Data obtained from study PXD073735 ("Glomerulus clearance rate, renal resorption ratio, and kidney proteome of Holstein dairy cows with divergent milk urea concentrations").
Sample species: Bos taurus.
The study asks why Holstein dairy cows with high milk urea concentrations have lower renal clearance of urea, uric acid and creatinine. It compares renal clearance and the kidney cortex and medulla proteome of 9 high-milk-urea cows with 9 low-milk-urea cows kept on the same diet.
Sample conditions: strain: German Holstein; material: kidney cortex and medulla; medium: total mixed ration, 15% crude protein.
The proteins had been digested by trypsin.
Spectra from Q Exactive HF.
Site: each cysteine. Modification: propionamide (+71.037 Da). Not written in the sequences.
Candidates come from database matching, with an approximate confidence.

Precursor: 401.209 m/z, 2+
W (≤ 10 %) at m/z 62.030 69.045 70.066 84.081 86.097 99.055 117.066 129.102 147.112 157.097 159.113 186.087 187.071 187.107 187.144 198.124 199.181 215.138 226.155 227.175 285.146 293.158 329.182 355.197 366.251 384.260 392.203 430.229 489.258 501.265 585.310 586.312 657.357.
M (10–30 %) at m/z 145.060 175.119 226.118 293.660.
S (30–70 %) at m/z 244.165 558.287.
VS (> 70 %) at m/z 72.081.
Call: GSVGAGEPK
Est. probability: 99%
Formula: C33H56N10O13
Monoisotopic mass: 800.4028 Da
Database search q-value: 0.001
Order taken from the database: G1-S2, G6-E7
Peak identities: imm(P) = 70.066; imm(V) = 72.081; imm(K-NH3) = 84.081; a2 = 117.066; y1-H2O = 129.102; b2 = 145.060; y1 = 147.112; internal VG = 157.097; internal SV-CO = 159.113; internal GAG = 186.087; internal GE = 187.071; internal SV = 187.107; b3-H2O = 226.118; y2-H2O = 226.155; y2 = 244.165; y7++ = 329.182; y3-H2O = 355.197; p-H2O++ = 392.203; y4 = 430.229; y5 = 501.265; y6 = 558.287; y7 = 657.357